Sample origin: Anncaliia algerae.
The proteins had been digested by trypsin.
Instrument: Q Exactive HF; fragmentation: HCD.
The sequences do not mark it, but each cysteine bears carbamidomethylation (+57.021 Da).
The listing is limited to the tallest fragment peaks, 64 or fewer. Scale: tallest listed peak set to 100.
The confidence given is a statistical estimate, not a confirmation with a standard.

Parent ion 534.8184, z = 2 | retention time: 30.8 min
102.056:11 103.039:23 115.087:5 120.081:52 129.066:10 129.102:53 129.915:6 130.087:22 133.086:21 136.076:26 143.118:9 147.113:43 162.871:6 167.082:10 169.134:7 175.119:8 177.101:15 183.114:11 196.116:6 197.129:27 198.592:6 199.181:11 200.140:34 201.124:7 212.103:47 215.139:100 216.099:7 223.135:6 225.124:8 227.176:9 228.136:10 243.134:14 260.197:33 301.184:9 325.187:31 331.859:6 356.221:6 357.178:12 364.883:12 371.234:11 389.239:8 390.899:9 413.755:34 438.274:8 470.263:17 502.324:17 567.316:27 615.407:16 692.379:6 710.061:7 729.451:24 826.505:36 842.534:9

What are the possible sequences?
1) EIPNIIEIK (99%)

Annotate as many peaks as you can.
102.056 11 a1
103.039 23 none
115.087 5 none
120.081 52 none
129.066 10 none
129.102 53 y1-H2O
129.915 6 none
130.087 22 y1-NH3
133.086 21 none
136.076 26 none
143.118 9 none
147.113 43 y1
162.871 6 none
167.082 10 none
169.134 7 none
175.119 8 none
177.101 15 none
183.114 11 none
196.116 6 none
197.129 27 none
198.592 6 none
199.181 11 internal-II-CO
200.140 34 internal-NI-CO
201.124 7 none
212.103 47 internal-PN
215.139 100 a2
216.099 7 none
223.135 6 none
225.124 8 b2-H2O
227.176 9 internal-II
228.136 10 internal-NI
243.134 14 b2
260.197 33 y2
301.184 9 none
325.187 31 internal-IPN
331.859 6 none
356.221 6 y6-H2O²⁺
357.178 12 none
364.883 12 none
371.234 11 none
389.239 8 y3
390.899 9 none
413.755 34 y7²⁺
438.274 8 internal-IPNI
470.263 17 internal-NIIE
502.324 17 y4
567.316 27 b5
615.407 16 y5
692.379 6 none
710.061 7 none
729.451 24 y6
826.505 36 y7
842.534 9 none

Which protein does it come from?
B box-type domain-containing protein (H312_02958, A0A059EXS1), residues 375 to 383.

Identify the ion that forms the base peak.
The peak at m/z 215.139 belongs to a2, i.e. the first 2 residues (EI), charge 1+, minus CO.